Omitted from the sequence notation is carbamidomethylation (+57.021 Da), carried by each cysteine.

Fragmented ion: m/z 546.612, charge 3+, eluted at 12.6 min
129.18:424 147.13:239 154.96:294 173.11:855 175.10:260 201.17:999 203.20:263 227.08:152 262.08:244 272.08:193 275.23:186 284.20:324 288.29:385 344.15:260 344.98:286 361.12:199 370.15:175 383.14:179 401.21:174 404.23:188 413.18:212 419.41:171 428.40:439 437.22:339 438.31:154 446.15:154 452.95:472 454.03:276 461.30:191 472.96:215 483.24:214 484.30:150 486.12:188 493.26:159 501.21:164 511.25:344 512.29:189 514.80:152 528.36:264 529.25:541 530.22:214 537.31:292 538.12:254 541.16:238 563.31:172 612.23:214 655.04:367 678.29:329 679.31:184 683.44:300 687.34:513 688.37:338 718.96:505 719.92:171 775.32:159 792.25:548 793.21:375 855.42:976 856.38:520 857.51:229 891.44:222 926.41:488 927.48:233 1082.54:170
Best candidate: AEAGPEGVAPAPEGEKK with an M+1 precursor, probability 90% / EASGYFHTLRAVMR, probability 5%
The evidence is split between these peptides.
Formula: C70H113N19O26; Monoisotopic mass: 1635.8104 Da; Bond coverage: 12 of 16; Observed mass: 1636.814 Da (M+1 peak)
Peak identities for the leading candidate: 201.17 -> b2; 855.42 -> y8; 173.11 -> a2; 856.38 -> y8 isotope; 687.34 -> y6; 718.96 -> y15++; 926.41 -> y9; 428.40 -> y8++; 655.04 -> y13++; 437.22 -> y13+++; 683.44 -> y14++; 344.15 -> y6++; 147.13 -> y1; 927.48 -> y9 isotope; 612.23 -> b7; 272.08 -> b3; 461.30 -> y4; 404.23 -> y3; 275.23 -> y2; 1082.54 -> y11

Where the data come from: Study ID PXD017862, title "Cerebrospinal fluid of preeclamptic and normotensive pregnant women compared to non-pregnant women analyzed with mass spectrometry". Origin (species): Homo sapiens. The study asks whether pregnancy-related proteins in cerebrospinal fluid are associated with preeclampsia. CSF collected at spinal anesthesia from preeclamptic women, normotensive pregnant women and non-pregnant women was compared by label-free proteomics. CSF (1 mL) taken before anesthetic administration, centrifuged within one hour, stored at -80 °C; label-free LC-MS/MS on an Orbitrap Fusion Lumos. Experimental condition: material: cerebrospinal fluid; clinical group: preeclampsia. Proteolytic enzyme: trypsin. MS instrument: Orbitrap Fusion Lumos. MS2 resolution: low (0.5 m/z tolerance).